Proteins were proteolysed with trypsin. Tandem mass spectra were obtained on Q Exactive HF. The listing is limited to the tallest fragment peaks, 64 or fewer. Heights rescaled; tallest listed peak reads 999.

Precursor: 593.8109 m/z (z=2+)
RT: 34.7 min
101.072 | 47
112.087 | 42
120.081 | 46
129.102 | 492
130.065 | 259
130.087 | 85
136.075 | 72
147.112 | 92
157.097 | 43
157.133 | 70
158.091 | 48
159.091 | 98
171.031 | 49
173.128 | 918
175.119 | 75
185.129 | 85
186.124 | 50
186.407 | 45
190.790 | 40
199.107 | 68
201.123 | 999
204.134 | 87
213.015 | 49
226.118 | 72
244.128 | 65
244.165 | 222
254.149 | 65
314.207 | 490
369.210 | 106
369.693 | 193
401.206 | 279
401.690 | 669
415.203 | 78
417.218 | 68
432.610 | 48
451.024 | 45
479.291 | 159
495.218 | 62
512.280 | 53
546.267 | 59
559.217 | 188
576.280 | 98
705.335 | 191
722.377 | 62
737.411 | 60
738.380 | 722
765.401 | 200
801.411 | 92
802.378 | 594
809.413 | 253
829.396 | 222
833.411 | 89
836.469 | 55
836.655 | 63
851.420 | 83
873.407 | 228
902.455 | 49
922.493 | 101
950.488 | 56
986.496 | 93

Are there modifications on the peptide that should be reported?
Yes, this peptide carries oxidation on M7.

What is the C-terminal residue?
K = lysine.

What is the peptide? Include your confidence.
1. SLLAPEM[+15.9949]GQPK - 99%

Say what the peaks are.
147.112 y1, 244.165 y2, 576.280 y5, 802.378 y7, 401.690 y7^2+, 873.407 y8, 986.496 y9, 201.123 b2, 314.207 b3, 129.102 y1-18, 130.087 y1-17, 512.280 y5-64, 738.380 y7-64, 369.693 y7-64^2+, 809.413 y8-64, 922.493 y9-64, 173.128 a2, 157.133 int. LA-28, 185.129 int. LA, 226.118 int. QP, 559.217 int. PEM[+15.9949]GQ, 101.072 imm. Q

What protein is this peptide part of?
Barttin (BSND, Q8WZ55), residues 130 to 140.

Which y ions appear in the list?
y1, y2, y5, y7, y8 and y9.